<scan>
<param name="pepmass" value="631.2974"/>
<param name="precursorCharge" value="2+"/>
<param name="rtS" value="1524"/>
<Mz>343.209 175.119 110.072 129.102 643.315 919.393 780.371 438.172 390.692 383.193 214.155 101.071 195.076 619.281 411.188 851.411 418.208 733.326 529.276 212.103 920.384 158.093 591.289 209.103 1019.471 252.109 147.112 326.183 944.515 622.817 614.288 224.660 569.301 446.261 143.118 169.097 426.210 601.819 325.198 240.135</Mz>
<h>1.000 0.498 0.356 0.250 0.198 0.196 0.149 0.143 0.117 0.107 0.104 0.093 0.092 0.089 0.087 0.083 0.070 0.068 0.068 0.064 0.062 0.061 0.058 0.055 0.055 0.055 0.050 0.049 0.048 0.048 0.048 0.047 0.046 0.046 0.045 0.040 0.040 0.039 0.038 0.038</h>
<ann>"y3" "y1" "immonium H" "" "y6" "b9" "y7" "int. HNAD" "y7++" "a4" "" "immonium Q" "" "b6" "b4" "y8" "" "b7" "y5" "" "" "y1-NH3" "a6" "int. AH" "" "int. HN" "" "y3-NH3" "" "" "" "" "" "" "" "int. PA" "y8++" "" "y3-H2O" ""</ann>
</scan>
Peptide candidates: {"[-17.0265]-QADLAHNADPAR": 0.90}
Formula: C52H80N18O19; Monoisotopic mass: 1260.5847 Da; Bond coverage: 6 of 11; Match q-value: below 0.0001; Protein's organism: Streptomyces peucetius; Observed mass: 1260.580 Da

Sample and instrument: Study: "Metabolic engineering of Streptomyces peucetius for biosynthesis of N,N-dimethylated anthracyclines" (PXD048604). Source organism: Streptomyces peucetius subsp. caesius. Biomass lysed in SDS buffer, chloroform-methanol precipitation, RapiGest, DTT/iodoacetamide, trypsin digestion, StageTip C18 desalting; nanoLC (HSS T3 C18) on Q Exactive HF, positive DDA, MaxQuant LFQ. Cleaved with trypsin. Which instrument and fragmentation? Q Exactive HF and HCD.